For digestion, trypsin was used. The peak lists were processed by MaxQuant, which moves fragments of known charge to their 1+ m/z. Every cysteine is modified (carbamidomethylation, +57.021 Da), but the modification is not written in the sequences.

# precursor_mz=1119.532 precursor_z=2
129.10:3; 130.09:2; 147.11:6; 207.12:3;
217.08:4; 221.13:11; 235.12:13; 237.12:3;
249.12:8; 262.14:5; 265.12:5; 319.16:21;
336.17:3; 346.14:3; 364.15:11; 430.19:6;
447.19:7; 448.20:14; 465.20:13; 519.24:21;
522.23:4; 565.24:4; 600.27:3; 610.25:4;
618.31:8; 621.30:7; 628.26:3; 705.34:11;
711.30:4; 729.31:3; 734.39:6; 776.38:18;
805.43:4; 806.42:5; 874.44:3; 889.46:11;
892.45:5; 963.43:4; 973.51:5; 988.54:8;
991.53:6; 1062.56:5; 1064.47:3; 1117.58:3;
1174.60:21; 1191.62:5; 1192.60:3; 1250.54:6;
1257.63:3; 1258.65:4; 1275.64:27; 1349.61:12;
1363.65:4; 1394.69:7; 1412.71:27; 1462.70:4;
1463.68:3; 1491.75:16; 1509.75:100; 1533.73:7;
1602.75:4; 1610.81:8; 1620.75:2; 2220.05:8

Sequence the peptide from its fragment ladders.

Precursor: m/z 1119.532; charge: 2+; neutral mass: 2237.049 Da.

y series (read from the C-terminus; start 19.018, water plus a proton):
y1 147.11: +128.09 = K
y2 262.14: +115.03 = D
y3 319.16: +57.02 = G
y4 448.20: +129.04 = E
y5 519.24: +71.04 = A
y6 618.31: +99.07 = V
y7 705.34: +87.03 = S
y8 776.38: +71.04 = A
y9 889.46: +113.08 = L/I
y10 988.54: +99.08 = V
y11 1117.58: +129.04 = E
y12 1174.60: +57.02 = G
y13 1275.64: +101.04 = T
y14 1412.71: +137.07 = H
y15 1509.75: +97.04 = P
y16 1610.81: +101.06 = T
Last y -> MH+ (whole peptide): 627.25 = an unresolved gap

b ladder as read from the N-terminus, with a proton (1.007) as the base:
b2 249.12: +248.11 = a gap that may be F + T (this step gives no order)
b3 364.15: +115.03 = D
b4 465.20: +101.05 = T
b5 628.26: +163.06 = Y
b6 729.31: +101.05 = T
b8 963.43: +234.12 = a gap that may be A + Y, or F + S, or H + P (this step gives no order)
b9 1064.47: +101.04 = T
b 1250.54: +186.07 = a gap that may be W, or A + D, or E + G (this step gives no order)
b 1349.61: +99.07 = V
b 1462.70: +113.09 = L/I
b 1533.73: +71.03 = A
b 1620.75: +87.02 = S

Together the steps give <248.11>DTYTPHTGEVLASVAEGDK, with each open stretch written as its mass. Any L could be I.

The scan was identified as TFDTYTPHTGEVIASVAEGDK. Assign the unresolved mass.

The gap of 248.11 is TF, calculated 248.116.
The peptide's calculated mass is 2237.049 Da.

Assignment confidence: firm
Peak identities: 147.11 = y1; 262.14 = y2; 319.16 = y3; 448.20 = y4; 519.24 = y5; 618.31 = y6; 705.34 = y7; 776.38 = y8; 889.46 = y9; 988.54 = y10; 1117.58 = y11; 1174.60 = y12; 1275.64 = y13; 1412.71 = y14; 1509.75 = y15; 1610.81 = y16; 249.12 = b2; 364.15 = b3; 465.20 = b4; 628.26 = b5; 729.31 = b6; 963.43 = b8; 1064.47 = b9; 1250.54 = b11; 1349.61 = b12; 1462.70 = b13; 1533.73 = b14; 1620.75 = b15; 129.10 = y1-18; 130.09 = y1-17; 430.19 = y4-18; 1257.63 = y13-18; 1394.69 = y14-18; 1491.75 = y15-18; 346.14 = b3-18; 447.19 = b4-18; 610.25 = b5-18; 711.30 = b6-18; 1602.75 = b15-18; 221.13 = a2; 207.12 = int(PH-28); 217.08 = int(DT); 235.12 = int(PH); 237.12 = int(TY-28); 265.12 = int(TY); 336.17 = int(TPH); 522.23 = int(PHTGE); 621.30 = int(PHTGEV)